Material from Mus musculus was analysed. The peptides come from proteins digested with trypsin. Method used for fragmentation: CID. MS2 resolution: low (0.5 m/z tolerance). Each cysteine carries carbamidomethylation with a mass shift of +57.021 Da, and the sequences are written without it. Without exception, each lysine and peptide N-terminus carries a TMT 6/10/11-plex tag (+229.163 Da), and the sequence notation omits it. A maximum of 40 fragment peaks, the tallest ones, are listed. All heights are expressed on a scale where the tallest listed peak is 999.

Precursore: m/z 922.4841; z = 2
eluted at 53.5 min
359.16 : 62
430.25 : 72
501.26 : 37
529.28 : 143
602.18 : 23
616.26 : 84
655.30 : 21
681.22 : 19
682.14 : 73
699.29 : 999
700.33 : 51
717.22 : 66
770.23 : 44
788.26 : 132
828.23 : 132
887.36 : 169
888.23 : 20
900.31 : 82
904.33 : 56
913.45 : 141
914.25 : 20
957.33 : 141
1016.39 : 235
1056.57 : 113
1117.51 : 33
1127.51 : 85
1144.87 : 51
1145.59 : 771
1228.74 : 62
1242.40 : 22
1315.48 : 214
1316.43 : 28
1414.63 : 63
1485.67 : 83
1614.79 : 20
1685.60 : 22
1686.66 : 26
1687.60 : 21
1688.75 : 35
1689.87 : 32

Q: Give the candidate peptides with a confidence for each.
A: EAVSTAVEEPPTTQR [high]

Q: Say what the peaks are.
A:
602.18,y5
699.29,y6 +P
828.23,y7 +E
957.33,y8 +E
1056.57,y9 +V
1127.51,y10 +A
1228.74,y11 +T
1315.48,y12 +S
1414.63,y13 +V
1485.67,y14 +A
359.16,b1 +E
430.25,b2 +A
529.28,b3 +V
616.26,b4 +S
717.22,b5 +T
788.26,b6 +A
887.36,b7 +V
1016.39,b8 +E
1145.59,b9 +E
1242.40,b10 +P
681.22,y6-H2O
682.14,y6-NH3
770.23,b6-H2O
501.26,a3
1117.51,a9
913.45,parent-H2O^2
700.33,y6 13C
888.23,b7 13C
1316.43,y12 13C

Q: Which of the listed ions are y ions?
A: y5, y6, y7, y8, y9, y10, y11, y12, y13 and y14.

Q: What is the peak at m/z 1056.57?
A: m/z 1056.57 is assigned as y9, that is, the last 9 residues (VEEPPTTQR), charge 1+.